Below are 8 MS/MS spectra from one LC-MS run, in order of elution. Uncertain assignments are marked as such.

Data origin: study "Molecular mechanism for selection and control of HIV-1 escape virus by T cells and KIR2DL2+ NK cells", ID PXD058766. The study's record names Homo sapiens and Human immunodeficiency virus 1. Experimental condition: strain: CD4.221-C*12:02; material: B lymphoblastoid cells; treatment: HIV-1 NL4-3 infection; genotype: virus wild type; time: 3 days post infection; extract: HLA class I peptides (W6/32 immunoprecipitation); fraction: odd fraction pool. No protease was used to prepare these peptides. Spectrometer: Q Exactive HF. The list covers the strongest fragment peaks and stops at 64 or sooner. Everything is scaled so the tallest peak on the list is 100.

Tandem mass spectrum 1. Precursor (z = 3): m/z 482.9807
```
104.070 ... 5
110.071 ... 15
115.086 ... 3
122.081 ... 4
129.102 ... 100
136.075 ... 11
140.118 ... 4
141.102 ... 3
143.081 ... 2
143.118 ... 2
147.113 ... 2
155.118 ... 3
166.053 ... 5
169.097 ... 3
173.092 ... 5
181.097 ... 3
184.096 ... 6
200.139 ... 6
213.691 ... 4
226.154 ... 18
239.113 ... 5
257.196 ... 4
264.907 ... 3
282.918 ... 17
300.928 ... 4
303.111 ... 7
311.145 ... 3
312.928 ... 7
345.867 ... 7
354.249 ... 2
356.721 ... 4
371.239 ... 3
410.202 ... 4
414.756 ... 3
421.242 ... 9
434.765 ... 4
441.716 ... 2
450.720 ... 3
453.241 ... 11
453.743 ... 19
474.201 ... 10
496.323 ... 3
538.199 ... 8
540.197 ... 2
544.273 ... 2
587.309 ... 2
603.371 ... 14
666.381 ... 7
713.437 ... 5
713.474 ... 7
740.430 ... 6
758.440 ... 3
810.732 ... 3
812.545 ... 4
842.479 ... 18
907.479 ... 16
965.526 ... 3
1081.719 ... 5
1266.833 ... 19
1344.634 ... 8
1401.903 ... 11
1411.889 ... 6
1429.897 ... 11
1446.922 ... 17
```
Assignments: -
Potential peptides: no confident match
Observed mass: 1445.920 Da

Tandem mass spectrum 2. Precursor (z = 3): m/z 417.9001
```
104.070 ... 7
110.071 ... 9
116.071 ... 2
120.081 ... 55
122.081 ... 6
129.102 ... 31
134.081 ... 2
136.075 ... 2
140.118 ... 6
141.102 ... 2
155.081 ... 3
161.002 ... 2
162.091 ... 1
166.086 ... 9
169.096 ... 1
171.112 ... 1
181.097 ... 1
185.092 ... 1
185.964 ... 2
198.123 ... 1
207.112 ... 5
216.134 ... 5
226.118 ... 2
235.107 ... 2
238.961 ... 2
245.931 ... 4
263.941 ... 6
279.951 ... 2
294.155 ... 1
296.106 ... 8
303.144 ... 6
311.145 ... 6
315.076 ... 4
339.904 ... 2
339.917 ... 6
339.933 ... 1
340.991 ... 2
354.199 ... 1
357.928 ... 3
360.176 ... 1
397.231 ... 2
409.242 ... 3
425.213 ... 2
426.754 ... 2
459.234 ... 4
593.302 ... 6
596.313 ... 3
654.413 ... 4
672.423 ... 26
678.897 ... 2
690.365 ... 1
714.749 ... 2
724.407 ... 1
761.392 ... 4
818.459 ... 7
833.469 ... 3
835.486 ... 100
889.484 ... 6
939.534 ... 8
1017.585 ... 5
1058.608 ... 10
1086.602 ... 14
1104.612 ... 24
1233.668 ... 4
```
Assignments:
mz,ion
166.086,y1 +F
303.144,y2 +H
459.234,y4 +GV
761.392,y7 +SSK
889.484,y8 +K
1017.585,y9 +K
1104.612,y10 +S
235.107,b2 +FS
397.231,b7++
1086.602,b10 +GVH
207.112,a2
1058.608,a10
294.155,GVH internal
110.071,H immonium
120.081,F immonium
Potential peptides:
* FSKKSSKGVHF [98%]
Intensity explained: 34%; Observed mass: 1250.678 Da

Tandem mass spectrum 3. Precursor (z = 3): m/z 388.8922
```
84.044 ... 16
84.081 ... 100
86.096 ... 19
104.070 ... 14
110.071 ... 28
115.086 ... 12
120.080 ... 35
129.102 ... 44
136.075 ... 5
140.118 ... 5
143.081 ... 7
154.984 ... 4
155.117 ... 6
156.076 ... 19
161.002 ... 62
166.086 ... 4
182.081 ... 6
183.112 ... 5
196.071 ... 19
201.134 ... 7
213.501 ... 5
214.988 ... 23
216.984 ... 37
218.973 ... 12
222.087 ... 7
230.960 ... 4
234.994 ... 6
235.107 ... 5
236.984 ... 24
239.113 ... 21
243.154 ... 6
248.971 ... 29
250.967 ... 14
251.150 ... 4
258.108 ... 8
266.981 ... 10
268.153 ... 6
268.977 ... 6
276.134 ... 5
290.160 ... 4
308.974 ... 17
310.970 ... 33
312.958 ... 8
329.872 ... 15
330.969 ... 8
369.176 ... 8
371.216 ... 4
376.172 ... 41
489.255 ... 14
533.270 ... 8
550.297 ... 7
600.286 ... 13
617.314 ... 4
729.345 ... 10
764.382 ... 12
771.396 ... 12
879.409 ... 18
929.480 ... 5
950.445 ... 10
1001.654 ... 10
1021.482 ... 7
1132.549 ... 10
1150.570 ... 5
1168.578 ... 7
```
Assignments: -
Potential peptides: unknown
Observed mass: 1163.655 Da

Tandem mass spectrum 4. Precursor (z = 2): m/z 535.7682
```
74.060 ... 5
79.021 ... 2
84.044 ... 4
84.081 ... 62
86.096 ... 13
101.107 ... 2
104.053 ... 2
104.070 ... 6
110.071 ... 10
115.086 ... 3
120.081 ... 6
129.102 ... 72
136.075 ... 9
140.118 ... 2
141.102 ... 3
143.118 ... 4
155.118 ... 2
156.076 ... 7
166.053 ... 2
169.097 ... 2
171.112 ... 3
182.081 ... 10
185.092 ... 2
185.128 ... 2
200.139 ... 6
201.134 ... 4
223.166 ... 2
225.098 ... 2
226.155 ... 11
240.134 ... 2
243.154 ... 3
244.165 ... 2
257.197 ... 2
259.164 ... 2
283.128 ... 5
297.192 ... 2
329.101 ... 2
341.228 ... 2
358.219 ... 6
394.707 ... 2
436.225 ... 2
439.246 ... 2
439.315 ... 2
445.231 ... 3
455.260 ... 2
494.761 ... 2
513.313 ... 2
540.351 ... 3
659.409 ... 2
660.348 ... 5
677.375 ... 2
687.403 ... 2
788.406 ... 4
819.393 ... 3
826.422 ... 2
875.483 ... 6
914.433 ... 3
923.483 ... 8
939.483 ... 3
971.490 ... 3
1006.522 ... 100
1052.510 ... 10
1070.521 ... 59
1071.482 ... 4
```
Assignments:
mz,ion
182.081,y1 +Y
283.128,y2 +T
185.128,b2 +IA
341.228,b3 +R
513.313,b5 +AT
660.348,b6 +M[+15.9949]
788.406,b7 +Q
394.707,b7++
445.231,b8++ +T
436.225,b8-H2O++
1070.521,parent
74.060,T immonium
84.044,Q-NH3 immonium
86.096,L/I immonium
104.053,M immonium
136.075,Y immonium
Potential peptides:
* IARATM[+15.9949]QTY [90%]
Intensity explained: 25%; Observed mass: 1069.522 Da

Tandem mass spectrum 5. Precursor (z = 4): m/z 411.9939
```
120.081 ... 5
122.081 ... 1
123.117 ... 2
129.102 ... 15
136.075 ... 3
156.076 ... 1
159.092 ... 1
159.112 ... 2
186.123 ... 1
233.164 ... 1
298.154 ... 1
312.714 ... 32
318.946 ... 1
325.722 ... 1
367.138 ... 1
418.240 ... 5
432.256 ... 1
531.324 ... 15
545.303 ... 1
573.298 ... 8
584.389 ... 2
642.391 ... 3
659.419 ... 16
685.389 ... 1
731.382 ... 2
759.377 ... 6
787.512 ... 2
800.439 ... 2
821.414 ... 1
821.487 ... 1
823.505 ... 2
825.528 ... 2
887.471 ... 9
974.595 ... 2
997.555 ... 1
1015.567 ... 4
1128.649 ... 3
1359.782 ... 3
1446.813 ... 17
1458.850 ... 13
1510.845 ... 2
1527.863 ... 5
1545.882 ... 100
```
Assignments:
mz,ion
418.240,y4
531.324,y5 +L
659.419,y6 +K
787.512,y7 +K
1458.850,y12
1545.882,y13 +S
1527.863,b13
642.391,y6-NH3
1510.845,b13-NH3
159.112,a2
159.092,W immonium
Potential peptides:
* VSSRLEWKKLGRSV [98%]
Intensity explained: 55%; Observed mass: 1643.946 Da

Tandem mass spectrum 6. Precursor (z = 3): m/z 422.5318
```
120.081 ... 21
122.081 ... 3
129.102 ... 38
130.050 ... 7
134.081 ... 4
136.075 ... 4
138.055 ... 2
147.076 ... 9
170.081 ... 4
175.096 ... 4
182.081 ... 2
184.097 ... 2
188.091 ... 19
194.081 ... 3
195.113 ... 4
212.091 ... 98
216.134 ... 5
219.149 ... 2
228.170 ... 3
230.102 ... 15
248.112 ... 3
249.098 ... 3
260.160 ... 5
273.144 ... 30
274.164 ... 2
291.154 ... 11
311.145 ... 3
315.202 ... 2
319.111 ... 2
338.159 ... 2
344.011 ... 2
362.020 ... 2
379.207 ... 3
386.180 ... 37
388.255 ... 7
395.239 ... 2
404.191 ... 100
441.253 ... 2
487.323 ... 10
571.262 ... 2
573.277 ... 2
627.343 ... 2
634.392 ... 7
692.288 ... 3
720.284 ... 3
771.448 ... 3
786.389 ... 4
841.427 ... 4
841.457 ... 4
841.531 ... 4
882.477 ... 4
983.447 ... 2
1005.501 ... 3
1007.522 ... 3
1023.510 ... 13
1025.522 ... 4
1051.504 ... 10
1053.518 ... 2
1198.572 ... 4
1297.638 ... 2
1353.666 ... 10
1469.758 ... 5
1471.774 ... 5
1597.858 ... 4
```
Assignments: -
Potential peptides: no reliable match
Observed mass: 1264.574 Da

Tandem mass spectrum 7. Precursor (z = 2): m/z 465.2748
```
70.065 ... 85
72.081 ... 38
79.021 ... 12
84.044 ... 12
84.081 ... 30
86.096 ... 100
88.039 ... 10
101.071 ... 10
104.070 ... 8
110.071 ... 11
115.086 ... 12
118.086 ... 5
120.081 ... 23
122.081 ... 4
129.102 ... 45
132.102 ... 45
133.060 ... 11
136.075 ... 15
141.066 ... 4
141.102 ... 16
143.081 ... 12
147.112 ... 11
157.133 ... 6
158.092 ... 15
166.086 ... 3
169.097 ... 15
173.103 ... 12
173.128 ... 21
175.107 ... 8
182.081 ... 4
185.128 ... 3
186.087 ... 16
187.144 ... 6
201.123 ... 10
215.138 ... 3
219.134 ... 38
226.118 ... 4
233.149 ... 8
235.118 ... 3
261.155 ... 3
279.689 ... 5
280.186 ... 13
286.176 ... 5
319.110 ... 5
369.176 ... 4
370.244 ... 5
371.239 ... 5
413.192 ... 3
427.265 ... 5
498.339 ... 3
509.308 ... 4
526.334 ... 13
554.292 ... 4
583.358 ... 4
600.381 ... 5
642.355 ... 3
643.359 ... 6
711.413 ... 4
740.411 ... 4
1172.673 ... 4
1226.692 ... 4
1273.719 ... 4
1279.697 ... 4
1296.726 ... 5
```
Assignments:
mz,ion
132.102,y1 +I
219.134,y2 +S
186.087,b2 +NA
427.265,b4 +KL
526.334,b5 +V
583.358,b6 +G
711.413,b7 +Q
201.123,y2-H2O
509.308,b5-NH3
158.092,a2
498.339,a5
72.081,V immonium
84.044,Q-NH3 immonium
84.081,K-NH3 immonium
86.096,L/I immonium
101.071,Q immonium
Potential peptides:
* NAKLVGQSI [95%]
Intensity explained: 42%; Observed mass: 928.535 Da

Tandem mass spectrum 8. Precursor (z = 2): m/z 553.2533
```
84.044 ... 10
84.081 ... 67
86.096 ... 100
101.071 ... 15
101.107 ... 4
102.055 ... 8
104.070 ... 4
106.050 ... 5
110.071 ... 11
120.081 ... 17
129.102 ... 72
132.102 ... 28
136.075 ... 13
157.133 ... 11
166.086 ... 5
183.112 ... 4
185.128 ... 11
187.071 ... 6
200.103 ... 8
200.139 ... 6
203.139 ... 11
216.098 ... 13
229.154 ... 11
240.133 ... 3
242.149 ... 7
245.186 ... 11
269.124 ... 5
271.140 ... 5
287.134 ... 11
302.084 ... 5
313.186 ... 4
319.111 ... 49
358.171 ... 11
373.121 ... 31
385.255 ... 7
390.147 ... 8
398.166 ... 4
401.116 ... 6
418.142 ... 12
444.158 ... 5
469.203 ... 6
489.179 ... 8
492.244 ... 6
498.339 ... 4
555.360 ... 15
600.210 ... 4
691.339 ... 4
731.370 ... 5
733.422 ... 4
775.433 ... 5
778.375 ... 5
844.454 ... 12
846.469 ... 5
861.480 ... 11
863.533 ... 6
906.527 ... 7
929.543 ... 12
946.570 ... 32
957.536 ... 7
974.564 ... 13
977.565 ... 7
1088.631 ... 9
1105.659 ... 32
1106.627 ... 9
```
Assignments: -
Potential peptides: unassigned
Observed mass: 1104.492 Da
A peptide near this m/z would explain some peaks: KAYEKLQIL (2+, m/z 553.33): y1 132.102, b2 200.139, y2 245.186, b4 492.244, b6 733.422, b7 861.480, y7 906.527, b8 974.564, y8 977.565